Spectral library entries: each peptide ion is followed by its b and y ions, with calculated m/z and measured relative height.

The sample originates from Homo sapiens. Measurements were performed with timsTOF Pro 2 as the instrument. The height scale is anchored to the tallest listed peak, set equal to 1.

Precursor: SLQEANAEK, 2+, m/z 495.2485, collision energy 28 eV
461.235[1.00] y4
789.374[0.78] y7
276.155[0.60] y2
532.273[0.47] y5
458.225[0.42] b4
643.305[0.36] b6
661.315[0.28] y6
902.458[0.23] y8
329.182[0.20] b3
347.193[0.09] y3

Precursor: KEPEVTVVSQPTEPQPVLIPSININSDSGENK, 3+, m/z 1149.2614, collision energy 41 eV
1036.567[1.00] b19++
687.828[0.95] y13++
447.220[0.74] y4
898.973[0.74] y17++
684.356[0.73] b6
1011.529[0.68] y19++
648.346[0.62] b12++
923.483[0.62] b17++
712.867[0.57] b13++
882.493[0.55] b8
649.279[0.53] y6
1190.565[0.42] y11
1085.094[0.41] b20++
1374.650[0.41] y13
534.252[0.38] y5
744.370[0.36] y14++
342.682[0.34] b6++
825.423[0.34] b15++
963.002[0.32] y18++
1097.584[0.32] b10
800.912[0.30] y15++
980.025[0.30] b18++
1175.100[0.30] y22++
736.311[0.28] y7
583.309[0.15] b5
783.425[0.15] b7
850.354[0.15] y8
1277.597[0.15] y12
969.525[0.14] b9

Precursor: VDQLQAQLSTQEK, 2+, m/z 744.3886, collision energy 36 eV
343.161[1.00] b3
584.304[0.46] b5
404.214[0.31] y3
592.294[0.30] y5
833.436[0.29] y7
904.473[0.27] y8
655.341[0.24] b6
456.245[0.24] b4
1032.532[0.20] y9
983.516[0.15] b9
783.400[0.11] b7
276.155[0.09] y2
1145.616[0.08] y10
705.378[0.08] y6
505.262[0.04] y4
896.484[0.04] b8
1273.675[0.04] y11

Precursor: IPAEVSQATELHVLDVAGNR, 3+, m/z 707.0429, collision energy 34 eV
854.952[1.00] y16++
638.830[0.97] b12++
744.400[0.90] y7
761.902[0.87] y14++
631.316[0.80] y6
490.767[0.77] y9++
547.309[0.77] y10++
919.474[0.67] y17++
697.873[0.66] y13++
954.992[0.66] y18++
805.418[0.59] y15++
282.181[0.51] b3
516.289[0.44] y5
417.220[0.43] y4
688.364[0.38] b13++
411.224[0.36] b4
422.238[0.36] y8++
843.468[0.36] y8
346.183[0.18] y3
796.420[0.18] b8

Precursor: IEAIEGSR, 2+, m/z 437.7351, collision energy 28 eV
632.336[1.00] y6
448.215[0.71] y4
561.299[0.53] y5
761.379[0.45] y7
319.172[0.20] y3
243.134[0.14] b2
314.171[0.12] b3

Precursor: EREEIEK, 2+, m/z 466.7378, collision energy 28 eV
544.236[1.00] b4
786.363[0.67] b6
657.320[0.62] b5
276.155[0.10] y2
415.194[0.09] b3
389.239[0.05] y3
518.282[0.05] y4
647.325[0.04] y5
286.151[0.03] b2
803.426[0.01] y6

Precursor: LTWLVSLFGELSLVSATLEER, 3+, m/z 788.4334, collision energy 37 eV
401.218[1.00] b3
718.373[0.97] y6
613.371[0.92] b5
647.336[0.62] y5
904.473[0.31] y8
805.405[0.26] y7

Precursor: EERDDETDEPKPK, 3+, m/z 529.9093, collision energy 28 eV
244.166[1.00] y2
469.313[0.94] y4
495.686[0.62] b8++
814.430[0.55] y7
438.173[0.52] b7++
299.682[0.48] y5++
407.719[0.48] y7++
529.754[0.43] y9++
713.383[0.36] y6
645.247[0.35] b5
774.290[0.35] b6
990.365[0.30] b8
598.356[0.28] y5
530.221[0.20] b4
1119.407[0.09] b9
875.338[0.08] b7

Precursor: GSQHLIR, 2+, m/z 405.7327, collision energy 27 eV
538.346[1.00] y4
401.287[0.75] y3
288.203[0.27] y2
666.405[0.24] y5
410.178[0.13] b4
523.262[0.10] b5
636.346[0.08] b6
753.437[0.03] y6

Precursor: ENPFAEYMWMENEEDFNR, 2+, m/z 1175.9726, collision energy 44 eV
551.257[1.00] y4
809.342[0.48] y6
488.214[0.47] b4
680.300[0.47] y5
1183.468[0.42] y9
688.294[0.40] b6
851.357[0.37] b7
436.230[0.32] y3
1168.477[0.32] b9
1052.428[0.28] y8
1500.588[0.27] y11
289.162[0.17] y2
559.251[0.10] b5
923.385[0.09] y7
982.398[0.09] b8

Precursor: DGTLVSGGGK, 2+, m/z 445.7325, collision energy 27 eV
504.278[1.00] y6
274.103[0.96] b3
405.209[0.84] y5
718.409[0.67] y8
387.187[0.65] b4
318.177[0.42] y4
617.362[0.22] y7

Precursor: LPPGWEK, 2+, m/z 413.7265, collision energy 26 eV
616.309[1.00] y5
713.362[0.37] y6
276.155[0.20] y2
462.235[0.18] y3
519.256[0.17] y4
211.144[0.03] b2

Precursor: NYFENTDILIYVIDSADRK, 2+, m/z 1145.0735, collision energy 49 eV
425.182[1.00] b3
576.310[0.91] y5
997.426[0.79] b8
903.489[0.72] y8
884.342[0.56] b7
769.315[0.53] b6
1179.637[0.51] y10
804.421[0.26] y7